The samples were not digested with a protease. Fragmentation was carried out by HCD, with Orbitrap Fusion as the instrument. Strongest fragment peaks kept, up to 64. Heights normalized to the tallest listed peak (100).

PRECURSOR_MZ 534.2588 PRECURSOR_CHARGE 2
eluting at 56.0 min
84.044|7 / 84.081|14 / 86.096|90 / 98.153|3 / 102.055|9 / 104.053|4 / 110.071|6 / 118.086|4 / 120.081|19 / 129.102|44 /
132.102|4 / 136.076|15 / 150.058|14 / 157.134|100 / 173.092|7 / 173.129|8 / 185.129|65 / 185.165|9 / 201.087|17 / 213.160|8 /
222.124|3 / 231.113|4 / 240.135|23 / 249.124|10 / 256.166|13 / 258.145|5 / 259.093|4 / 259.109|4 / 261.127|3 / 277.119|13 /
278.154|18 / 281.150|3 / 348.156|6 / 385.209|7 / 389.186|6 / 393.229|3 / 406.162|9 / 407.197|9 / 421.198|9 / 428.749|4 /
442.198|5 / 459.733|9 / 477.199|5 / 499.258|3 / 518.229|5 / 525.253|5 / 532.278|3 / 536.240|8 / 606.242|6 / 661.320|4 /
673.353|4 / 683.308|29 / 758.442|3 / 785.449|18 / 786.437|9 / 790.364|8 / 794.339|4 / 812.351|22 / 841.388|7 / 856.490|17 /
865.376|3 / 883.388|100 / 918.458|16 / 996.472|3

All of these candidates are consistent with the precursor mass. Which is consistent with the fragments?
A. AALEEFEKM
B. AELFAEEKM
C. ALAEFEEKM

C, which is ALAEFEEKM. Series b and y, matched ions: 12 for A, 11 for B and 17 for C.

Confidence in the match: very strong, 99%
Annotated peaks:
* 84.04 = imm(E-H2O)
* 84.08 = imm(K-NH3)
* 86.10 = imm(L/I)
* 102.06 = imm(E)
* 104.05 = imm(M)
* 120.08 = imm(F)
* 150.06 = y1
* 157.13 = a2
* 173.09 = int. AE-CO
* 185.13 = b2
* 201.09 = int. AE
* 240.14 = int. EK-H2O
* 249.12 = int. EF-CO
* 256.17 = b3
* 258.15 = int. EK
* 259.09 = int. EE
* 259.11 = int. EF-H2O
* 261.13 = y2-NH3
* 277.12 = int. EF
* 278.15 = y2
* 348.16 = int. AEF
* 385.21 = b4
* 389.19 = y3-H2O
* 406.16 = int. EFE
* 407.20 = y3
* 442.20 = y7++
* 459.73 = b8++
* 477.20 = int. AEFE
* 518.23 = y4-H2O
* 525.25 = prec-H2O++
* 532.28 = b5
* 536.24 = y4
* 661.32 = b6
* 683.31 = y5
* 790.36 = b7
* 794.34 = y6-H2O
* 812.35 = y6
* 865.38 = y7-H2O
* 883.39 = y7
* 918.46 = b8
* 996.47 = y8